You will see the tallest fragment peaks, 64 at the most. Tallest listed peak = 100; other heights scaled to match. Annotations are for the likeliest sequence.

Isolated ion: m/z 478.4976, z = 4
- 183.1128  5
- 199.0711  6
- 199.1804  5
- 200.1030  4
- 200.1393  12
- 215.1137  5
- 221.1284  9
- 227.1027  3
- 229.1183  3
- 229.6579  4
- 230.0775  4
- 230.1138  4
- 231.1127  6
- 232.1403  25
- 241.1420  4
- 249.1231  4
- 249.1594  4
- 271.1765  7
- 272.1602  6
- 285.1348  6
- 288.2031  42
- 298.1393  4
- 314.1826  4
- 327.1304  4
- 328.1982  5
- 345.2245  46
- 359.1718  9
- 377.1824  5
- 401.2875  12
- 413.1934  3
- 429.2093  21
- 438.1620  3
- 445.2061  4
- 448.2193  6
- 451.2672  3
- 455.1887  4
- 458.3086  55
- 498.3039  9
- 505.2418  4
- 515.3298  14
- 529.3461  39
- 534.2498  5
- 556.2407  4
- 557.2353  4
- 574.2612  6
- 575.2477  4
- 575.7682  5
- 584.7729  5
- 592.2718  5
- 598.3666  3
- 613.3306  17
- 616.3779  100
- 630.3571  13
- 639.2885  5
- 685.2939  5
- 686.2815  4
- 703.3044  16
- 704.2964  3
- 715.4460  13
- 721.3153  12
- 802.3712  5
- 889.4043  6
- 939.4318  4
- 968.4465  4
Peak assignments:
288.20  y2 +LR
401.29  y3 +L
515.33  y4 +N
630.36  y5 +D
200.14  b2 +AK
314.18  b3 +N
429.21  b4 +D
802.37  b7 +PEF
939.43  b8 +H
534.25  b9++ +Q
584.77  b10++ +T
271.18  y2-NH3
498.30  y4-NH3
613.33  y5-NH3
183.11  b2-NH3
575.77  b10-H2O++
327.13  int. NDP
413.19  int. FHQ
639.29  int. PEFHQ
Ranking:
  AKNDPEFHQTLDNLLR (prob. 0.99)
Bond coverage: 11 of 15
Protein: Tryptophan synthase beta chain (trpB-1, Q8KF11)
Residues: 42-57

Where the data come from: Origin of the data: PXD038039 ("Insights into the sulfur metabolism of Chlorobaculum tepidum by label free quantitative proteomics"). In terms of species, the sample is from Chlorobaculum tepidum TLS. Enzyme used for proteolysis: trypsin. The peptide ions were fragmented by HCD.